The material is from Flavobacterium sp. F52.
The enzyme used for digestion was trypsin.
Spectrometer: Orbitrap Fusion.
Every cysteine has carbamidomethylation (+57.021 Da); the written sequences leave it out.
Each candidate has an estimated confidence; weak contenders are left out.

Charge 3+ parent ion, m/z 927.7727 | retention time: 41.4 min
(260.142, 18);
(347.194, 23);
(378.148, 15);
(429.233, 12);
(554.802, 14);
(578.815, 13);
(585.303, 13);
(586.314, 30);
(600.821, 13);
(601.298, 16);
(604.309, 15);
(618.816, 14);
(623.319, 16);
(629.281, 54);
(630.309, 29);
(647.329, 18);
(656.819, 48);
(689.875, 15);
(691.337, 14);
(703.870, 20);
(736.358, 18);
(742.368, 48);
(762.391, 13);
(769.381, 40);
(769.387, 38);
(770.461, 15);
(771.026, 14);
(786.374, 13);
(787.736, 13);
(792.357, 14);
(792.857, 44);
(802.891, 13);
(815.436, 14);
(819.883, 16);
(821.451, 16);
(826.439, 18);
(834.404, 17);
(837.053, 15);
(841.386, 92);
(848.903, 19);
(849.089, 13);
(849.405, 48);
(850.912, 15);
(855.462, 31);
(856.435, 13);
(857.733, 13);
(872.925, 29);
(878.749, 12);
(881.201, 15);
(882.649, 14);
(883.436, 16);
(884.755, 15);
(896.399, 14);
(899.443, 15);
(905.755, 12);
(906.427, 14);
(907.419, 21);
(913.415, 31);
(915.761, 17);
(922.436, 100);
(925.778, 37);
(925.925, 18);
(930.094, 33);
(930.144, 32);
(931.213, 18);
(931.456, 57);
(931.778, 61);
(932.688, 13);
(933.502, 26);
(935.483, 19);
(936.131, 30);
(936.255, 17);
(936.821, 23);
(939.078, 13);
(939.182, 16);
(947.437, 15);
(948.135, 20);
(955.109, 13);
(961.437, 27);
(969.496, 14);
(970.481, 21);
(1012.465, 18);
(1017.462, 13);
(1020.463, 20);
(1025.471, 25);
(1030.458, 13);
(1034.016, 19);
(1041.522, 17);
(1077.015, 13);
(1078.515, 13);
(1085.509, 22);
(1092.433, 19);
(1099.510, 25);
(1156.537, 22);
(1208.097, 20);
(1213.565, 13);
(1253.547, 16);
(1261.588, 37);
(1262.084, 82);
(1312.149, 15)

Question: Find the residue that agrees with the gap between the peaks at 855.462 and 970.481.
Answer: With a residue mass of 115.027, aspartate (D) matches the gap of 115.019.

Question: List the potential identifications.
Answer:
- MKPDLFQAPDYYNLDDLLTDEHK	99%

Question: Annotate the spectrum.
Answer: b2 (260.142); b5 (585.303); int. PDLFQ (601.298); y5 (629.281); y11 2+ (656.819); y6 (742.368); b13 2+ (792.357); y13 2+ (819.883); b14 2+ (848.903); y7 (855.462); b15 2+ (906.427); y15 2+ (925.925); b8 (931.456); y16 2+ (961.437); y8 (970.481); b17 2+ (1020.463); y17 2+ (1025.471); b18 2+ (1077.015); y9 (1085.509); y21 2+ (1261.588); y21 2+ 13C (1262.084)

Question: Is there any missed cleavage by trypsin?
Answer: No site was missed.

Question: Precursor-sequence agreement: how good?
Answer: The deviation from the calculated m/z of 927.7741 is -1.5 ppm.

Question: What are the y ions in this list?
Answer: y5, y6, y7, y8, y9, y11, y13, y15, y16, y17 and y21.